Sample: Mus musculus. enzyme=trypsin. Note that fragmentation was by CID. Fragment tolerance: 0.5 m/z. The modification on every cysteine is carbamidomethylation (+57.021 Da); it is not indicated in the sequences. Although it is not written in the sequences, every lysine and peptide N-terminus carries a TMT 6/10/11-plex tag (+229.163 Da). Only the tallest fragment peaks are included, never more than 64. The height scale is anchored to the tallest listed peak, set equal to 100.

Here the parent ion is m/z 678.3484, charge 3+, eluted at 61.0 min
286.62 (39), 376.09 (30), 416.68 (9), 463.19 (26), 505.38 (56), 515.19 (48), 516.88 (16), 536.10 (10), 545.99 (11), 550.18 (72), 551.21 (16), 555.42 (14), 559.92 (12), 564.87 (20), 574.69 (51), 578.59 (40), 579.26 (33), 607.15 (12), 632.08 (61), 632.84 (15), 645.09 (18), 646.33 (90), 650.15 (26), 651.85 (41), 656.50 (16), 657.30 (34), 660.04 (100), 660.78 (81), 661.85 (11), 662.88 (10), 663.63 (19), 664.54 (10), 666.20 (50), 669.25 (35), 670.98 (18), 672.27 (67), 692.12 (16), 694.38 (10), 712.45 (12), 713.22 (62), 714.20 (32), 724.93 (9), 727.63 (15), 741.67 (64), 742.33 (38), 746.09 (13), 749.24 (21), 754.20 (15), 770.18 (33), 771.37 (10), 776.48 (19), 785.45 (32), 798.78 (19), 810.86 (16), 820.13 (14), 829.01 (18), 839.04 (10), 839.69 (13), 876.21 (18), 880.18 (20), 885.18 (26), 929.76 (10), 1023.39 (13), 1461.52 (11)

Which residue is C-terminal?
Residue: arginine (R).

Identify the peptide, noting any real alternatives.
RADFLSNDDYAVYVR
Confidence in the match: 99%

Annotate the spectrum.
536.10 y4 | 607.15 y5 | 770.18 y6 | 1461.52 y12 | 286.62 b3^2 | 416.68 b5^2 | 574.69 b8^2 | 632.08 b9^2 | 749.24 b11^2 | 798.78 b12^2 | 672.27 parent-18^3 | 771.37 y6 iso1

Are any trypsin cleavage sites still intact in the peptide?
1 found, after R1.

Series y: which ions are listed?
y4, y5, y6 and y12.